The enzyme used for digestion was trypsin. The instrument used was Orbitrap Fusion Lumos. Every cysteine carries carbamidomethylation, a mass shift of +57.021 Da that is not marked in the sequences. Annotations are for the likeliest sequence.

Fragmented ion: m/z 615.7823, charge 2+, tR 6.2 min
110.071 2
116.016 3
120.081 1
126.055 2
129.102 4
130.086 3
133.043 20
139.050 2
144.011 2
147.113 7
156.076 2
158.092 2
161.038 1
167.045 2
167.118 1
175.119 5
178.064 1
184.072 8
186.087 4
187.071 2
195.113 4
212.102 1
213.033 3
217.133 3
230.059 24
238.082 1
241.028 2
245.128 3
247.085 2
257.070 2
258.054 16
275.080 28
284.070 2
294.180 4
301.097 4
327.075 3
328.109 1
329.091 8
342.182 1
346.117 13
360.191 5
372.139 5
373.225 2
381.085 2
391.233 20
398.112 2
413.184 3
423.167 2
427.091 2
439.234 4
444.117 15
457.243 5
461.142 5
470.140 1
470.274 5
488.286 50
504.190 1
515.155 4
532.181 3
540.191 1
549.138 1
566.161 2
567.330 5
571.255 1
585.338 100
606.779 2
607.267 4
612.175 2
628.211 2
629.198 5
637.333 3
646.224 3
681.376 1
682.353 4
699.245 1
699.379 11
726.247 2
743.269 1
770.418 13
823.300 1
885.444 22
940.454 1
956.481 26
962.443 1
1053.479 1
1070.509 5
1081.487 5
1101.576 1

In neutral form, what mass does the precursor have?
Taking the proton mass 1.00728 off the m/z and then multiplying by 2 gives 1229.550 Da.

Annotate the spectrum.
Imm-F 120.081
y1-H2O 129.102
y1-NH3 130.086
a1 133.043
y1 147.113
int NA-CO 158.092
int PP-CO 167.118
int NA 186.087
int AD 187.071
int PP 195.113
int NP 212.102
int PF-CO 217.133
int PF 245.128
a2 247.085
b2-H2O 257.070
b2-NH3 258.054
b2 275.080
y2 294.180
b3-H2O 328.109
b3-NH3 329.091
int PPF 342.182
b3 346.117
y3-H2O 373.225
y3 391.233
int PPPF 439.234
b4-NH3 444.117
b4 461.142
y4-H2O 470.274
y4 488.286
b5-NH3 515.155
b5 532.181
y5 585.338
parent-H2O^2+ 606.779
parent-NH3^2+ 607.267
b6-H2O 628.211
b6-NH3 629.198
b6 646.224
y6-NH3 682.353
y6 699.379
b7-NH3 726.247
b7 743.269
y7 770.418
b8-NH3 823.300
y8 885.444
y9 956.481

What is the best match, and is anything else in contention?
{"CNADANPPPFK": "99%"}

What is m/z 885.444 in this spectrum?
For m/z 885.444, the assignment is y8: the last 8 residues (DANPPPFK), charge 1+.

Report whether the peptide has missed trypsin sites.
There are none.

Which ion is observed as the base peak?
For m/z 585.338, the assignment is y5: the last 5 residues (PPPFK), charge 1+.

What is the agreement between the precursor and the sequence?
We calculate m/z 615.7822, so the error is +0.1 ppm.